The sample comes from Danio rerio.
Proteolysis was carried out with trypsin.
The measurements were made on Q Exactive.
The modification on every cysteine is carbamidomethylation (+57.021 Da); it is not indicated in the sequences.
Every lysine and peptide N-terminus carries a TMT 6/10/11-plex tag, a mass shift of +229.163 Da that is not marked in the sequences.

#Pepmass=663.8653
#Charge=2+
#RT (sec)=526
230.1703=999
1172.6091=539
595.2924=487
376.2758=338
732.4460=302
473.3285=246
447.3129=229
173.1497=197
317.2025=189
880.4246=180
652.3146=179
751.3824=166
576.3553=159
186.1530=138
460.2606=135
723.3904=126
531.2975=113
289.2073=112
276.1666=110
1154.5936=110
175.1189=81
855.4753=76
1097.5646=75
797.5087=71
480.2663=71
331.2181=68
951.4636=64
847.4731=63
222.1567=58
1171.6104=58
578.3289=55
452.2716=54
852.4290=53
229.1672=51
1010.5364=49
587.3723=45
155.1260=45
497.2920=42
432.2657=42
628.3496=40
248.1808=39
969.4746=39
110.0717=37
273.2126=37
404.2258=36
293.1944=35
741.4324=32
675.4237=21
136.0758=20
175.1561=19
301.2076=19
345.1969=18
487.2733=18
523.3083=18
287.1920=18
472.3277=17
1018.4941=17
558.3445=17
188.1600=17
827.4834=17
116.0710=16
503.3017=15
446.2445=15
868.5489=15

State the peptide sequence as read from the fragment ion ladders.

Precursor m/z 663.8653 at 2+ works out to 1325.716 Da neutral mass.

Reading the y ions from the C-terminus, with water plus a proton (19.018) as the start:
y1 376.2758: +357.2580 = K(+229.16)
y2 447.3129: +71.0371 = A
y3 576.3553: +129.0424 = E
y4 675.4237: +99.0684 = V
y5 732.4460: +57.0223 = G
y6 847.4731: +115.0271 = D
y7 1010.5364: +163.0633 = Y
Final y -> MH+: 316.19 = S with the terminal +229.16

The b ladder begins at 1.007 (a proton) and is read from the N-terminus:
b1 317.2025: +316.1952 = S with the terminal +229.16
b2 480.2663: +163.0638 = Y
b3 595.2924: +115.0261 = D
b4 652.3146: +57.0222 = G
b5 751.3824: +99.0678 = V
b6 880.4246: +129.0422 = E
b7 951.4636: +71.0390 = A
The whole peptide (MH+ - H2O) lies 357.25 above the last b ion, matching K(+229.16)

We match the spectrum to SYDGVEAK, calculated mass 1325.723 Da.

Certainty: near certain, 99%
Matched peaks:
* 230.1703 = intact tag
* 595.2924 = b3
* 376.2758 = y1
* 732.4460 = y5
* 447.3129 = y2
* 317.2025 = b1
* 880.4246 = b6
* 652.3146 = b4
* 751.3824 = b5
* 576.3553 = y3
* 723.3904 = a5
* 289.2073 = a1
* 480.2663 = b2
* 951.4636 = b7
* 847.4731 = y6
* 452.2716 = a2
* 852.4290 = a6
* 1010.5364 = y7
* 675.4237 = y4
* 136.0758 = Imm-Y
* 558.3445 = y3-H2O